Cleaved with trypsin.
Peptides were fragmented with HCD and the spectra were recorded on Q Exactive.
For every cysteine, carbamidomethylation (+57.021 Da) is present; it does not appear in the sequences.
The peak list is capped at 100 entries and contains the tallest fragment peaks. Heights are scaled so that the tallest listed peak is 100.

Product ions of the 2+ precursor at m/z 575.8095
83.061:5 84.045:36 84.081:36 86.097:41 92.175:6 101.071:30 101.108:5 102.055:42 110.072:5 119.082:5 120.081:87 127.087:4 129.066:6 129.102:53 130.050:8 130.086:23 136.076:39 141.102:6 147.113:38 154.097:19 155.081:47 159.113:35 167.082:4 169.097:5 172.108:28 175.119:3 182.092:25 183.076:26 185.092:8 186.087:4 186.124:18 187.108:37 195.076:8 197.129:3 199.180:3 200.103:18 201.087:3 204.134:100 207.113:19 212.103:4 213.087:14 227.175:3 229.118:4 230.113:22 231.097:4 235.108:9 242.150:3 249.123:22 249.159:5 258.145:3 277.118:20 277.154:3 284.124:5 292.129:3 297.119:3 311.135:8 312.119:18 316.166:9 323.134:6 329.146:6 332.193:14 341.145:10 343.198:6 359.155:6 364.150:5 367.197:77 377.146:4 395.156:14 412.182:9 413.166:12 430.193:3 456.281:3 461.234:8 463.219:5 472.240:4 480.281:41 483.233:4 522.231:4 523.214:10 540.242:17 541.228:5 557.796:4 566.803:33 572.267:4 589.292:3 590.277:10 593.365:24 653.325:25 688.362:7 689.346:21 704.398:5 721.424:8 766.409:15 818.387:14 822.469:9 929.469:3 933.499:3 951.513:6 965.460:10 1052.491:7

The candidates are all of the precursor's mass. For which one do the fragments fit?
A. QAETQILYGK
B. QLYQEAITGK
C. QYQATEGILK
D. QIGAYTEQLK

Best fit: A

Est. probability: 0.99
What each peak is: 84.045 E-H2O immonium; 84.081 K-NH3 immonium; 86.097 L/I immonium; 101.071 a1; 101.108 K immonium; 102.055 E immonium; 129.102 y1-H2O; 130.086 y1-NH3; 136.076 Y immonium; 147.113 y1; 172.108 a2; 182.092 b2-H2O; 183.076 b2-NH3; 186.124 y2-H2O; 187.108 y2-NH3; 199.180 int IL-CO; 200.103 b2; 201.087 int AE; 204.134 y2; 212.103 int TQ-H2O; 213.087 int ET-H2O; 227.175 int IL; 230.113 int TQ; 231.097 int ET; 242.150 int QI; 249.159 int LY-CO; 277.154 int LY; 311.135 b3-H2O; 312.119 b3-NH3; 329.146 b3; 341.145 int ETQ-H2O; 343.198 int TQI; 359.155 int ETQ; 367.197 y3; 412.182 b4-H2O; 413.166 b4-NH3; 430.193 b4; 456.281 int TQIL; 472.240 int ETQI; 480.281 y4; 540.242 b5-H2O; 541.228 b5-NH3; 566.803 p-H2O 2+; 593.365 y5; 653.325 b6-H2O; 704.398 y6-NH3; 721.424 y6; 766.409 b7-H2O; 822.469 y7; 929.469 b8-H2O; 933.499 y8-H2O; 951.513 y8
Probable co-eluting peptide: VSFEVEQGQK (2+), giving 332.193 y3; 463.219 b4; 589.292 y5; 688.362 y6